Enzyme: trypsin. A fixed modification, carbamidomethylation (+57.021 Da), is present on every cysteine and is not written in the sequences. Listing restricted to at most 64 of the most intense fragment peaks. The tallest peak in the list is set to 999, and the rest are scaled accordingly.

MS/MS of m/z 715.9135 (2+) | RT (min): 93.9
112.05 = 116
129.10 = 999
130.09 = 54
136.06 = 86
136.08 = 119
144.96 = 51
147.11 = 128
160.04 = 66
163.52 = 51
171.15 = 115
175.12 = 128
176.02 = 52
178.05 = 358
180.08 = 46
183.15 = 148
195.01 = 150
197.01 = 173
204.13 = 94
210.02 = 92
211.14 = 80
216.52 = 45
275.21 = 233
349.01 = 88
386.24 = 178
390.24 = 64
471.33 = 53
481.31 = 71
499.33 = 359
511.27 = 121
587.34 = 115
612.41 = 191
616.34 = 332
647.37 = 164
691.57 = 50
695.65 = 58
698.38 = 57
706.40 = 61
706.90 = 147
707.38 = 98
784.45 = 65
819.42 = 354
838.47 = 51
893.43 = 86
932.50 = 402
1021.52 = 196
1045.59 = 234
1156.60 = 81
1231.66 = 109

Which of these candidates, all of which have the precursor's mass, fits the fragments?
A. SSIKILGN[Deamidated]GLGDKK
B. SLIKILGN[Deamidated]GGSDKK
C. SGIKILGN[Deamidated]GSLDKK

C, sequence SGIKILGN[Deamidated]GSLDKK.

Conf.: 98%
Ions assigned: 129.10 (y1-H2O+) | 130.09 (y1-NH3+) | 147.11 (y1+) | 275.21 (y2+) | 386.24 (b4+) | 390.24 (y3+) | 471.33 (a5+) | 481.31 (b5-H2O+) | 499.33 (b5+) | 587.34 (y11++) | 612.41 (b6+) | 647.37 (y6+) | 784.45 (b8+) | 819.42 (y8+) | 932.50 (y9+) | 1045.59 (y10+) | 1156.60 (b12+)